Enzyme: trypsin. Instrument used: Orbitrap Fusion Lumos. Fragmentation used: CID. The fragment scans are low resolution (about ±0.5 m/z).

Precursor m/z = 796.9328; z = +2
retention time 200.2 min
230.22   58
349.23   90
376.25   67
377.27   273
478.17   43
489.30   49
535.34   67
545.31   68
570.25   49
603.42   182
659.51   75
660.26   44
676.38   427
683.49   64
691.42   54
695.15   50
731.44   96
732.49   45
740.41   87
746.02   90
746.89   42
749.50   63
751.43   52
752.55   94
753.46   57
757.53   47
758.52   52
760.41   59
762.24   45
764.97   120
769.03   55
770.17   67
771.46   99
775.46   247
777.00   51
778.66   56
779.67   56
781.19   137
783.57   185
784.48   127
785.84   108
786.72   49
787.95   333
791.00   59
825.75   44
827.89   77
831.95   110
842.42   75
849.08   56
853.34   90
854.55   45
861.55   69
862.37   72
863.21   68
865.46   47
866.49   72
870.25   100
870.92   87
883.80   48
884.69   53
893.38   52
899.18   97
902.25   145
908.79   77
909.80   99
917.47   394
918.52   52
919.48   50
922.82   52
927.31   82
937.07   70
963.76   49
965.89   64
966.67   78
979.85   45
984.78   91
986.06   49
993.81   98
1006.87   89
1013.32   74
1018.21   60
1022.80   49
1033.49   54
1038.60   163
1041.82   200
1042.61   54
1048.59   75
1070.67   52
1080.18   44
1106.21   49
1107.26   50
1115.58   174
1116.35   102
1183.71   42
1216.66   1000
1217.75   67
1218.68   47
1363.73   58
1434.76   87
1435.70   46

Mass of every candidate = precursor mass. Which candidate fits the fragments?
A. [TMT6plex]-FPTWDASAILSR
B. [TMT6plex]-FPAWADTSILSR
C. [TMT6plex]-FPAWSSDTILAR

Choose B, [TMT6plex]-FPAWADTSILSR.

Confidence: high, 99%
Peak identities:
  676.38 y6
  1048.59 y9
  1216.66 y11
  377.27 b1
  545.31 b3
  731.44 b4
  917.47 b6
  1218.68 b9
  349.23 a1
  787.95 parent-H2O^2
  732.49 b4 M+1
  918.52 b6 M+1
  1217.75 y11 M+1